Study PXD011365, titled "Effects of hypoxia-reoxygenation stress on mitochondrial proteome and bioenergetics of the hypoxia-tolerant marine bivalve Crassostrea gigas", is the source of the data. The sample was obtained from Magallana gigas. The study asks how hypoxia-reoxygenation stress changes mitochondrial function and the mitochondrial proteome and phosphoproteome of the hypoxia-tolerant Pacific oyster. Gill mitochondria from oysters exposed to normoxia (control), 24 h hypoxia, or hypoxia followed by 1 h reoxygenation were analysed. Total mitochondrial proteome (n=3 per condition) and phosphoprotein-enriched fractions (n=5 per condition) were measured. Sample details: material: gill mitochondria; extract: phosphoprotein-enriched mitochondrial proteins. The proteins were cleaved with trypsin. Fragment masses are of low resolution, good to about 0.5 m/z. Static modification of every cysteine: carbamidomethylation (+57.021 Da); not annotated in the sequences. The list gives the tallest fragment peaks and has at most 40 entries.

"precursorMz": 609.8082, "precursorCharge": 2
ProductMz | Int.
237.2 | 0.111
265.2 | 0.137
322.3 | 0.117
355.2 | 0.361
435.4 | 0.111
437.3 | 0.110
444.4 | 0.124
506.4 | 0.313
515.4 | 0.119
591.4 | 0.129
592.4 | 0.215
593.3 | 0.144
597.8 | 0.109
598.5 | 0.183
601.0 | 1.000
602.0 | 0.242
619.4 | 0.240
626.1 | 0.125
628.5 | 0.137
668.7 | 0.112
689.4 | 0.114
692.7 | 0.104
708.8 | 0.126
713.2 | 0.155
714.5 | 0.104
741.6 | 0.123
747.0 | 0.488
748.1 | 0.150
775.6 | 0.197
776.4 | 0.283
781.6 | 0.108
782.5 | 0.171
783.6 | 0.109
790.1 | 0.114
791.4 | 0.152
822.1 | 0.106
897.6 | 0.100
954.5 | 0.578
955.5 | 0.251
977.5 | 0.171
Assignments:
mz,ion
435.4,y3
506.4,y4
619.4,y5
782.5,y6
897.6,y7
954.5,y8
265.2,b2
437.3,b4
713.2,b6
237.2,a2
322.3,y2 or b3
601.0,precursor-18^2
783.6,y6+i
955.5,y8+i
Possible sequences:
1. YTGDYIALFR, near certain
Calculated mass: 1217.6081 Da | Bond coverage: 6 of 9 | Observed mass: 1217.602 Da